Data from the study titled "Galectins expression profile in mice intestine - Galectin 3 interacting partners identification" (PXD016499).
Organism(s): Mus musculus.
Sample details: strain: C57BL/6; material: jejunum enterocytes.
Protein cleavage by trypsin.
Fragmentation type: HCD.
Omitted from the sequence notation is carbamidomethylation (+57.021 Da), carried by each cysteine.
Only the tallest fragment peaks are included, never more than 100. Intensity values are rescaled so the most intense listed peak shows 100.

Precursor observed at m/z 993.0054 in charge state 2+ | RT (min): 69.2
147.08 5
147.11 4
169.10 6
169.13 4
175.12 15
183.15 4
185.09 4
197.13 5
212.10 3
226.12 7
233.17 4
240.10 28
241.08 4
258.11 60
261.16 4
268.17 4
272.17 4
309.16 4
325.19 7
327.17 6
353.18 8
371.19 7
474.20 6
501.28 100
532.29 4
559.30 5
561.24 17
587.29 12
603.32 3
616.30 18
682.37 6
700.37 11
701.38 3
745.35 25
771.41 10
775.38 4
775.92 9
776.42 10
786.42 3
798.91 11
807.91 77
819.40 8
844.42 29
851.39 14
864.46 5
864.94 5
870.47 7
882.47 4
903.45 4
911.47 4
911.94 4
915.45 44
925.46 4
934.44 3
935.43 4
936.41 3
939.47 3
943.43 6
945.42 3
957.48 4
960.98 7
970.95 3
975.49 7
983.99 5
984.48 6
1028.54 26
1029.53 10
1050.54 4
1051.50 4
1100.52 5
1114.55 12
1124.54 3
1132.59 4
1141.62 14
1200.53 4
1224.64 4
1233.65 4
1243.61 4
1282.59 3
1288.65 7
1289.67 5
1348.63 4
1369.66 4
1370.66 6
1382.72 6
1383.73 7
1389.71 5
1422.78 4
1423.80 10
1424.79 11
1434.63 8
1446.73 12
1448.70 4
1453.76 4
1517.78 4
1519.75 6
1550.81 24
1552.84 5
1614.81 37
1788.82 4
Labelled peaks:
175.12 → y1 +R
501.28 → y4 +PQT
616.30 → y5 +D
745.35 → y6 +E
844.42 → y7 +V
915.45 → y8 +A
1028.54 → y9 +L
1141.62 → y10 +L
1288.65 → y11 +M[Oxidation]
1389.71 → y12 +T
1446.73 → y13 +G
1517.78 → y14 +A
1614.81 → y15 +P
807.91 → y15++
864.46 → y16++ +I
258.11 → b2 +EQ
371.19 → b3 +I
957.48 → b9
1382.72 → y13-CH4SO
1453.76 → y14-CH4SO
1550.81 → y15-CH4SO
798.91 → y15-H2O++
240.10 → b2-H2O
241.08 → b2-NH3
353.18 → b3-H2O
983.99 → prec-H2O++
169.10 → int PA
226.12 → int PQ
309.16 → int PQT-H2O
327.17 → int PQT
474.20 → int PAGTM[Oxidation]
587.29 → int PAGTM[Oxidation]L
1383.73 → y13-CH4SO isotope
Best match: EQIPAGTM[Oxidation]LLAVEDPQTR
Match probability: 99%
Modifications: oxidation on M8 | Molecular formula: C84H141N23O30S | Monoisotopic mass: 1983.9935 Da | Error: +1.4 ppm | Matched intensity: 63% | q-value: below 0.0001 | Residues whose order the peaks leave open: E1-Q2, P15-T17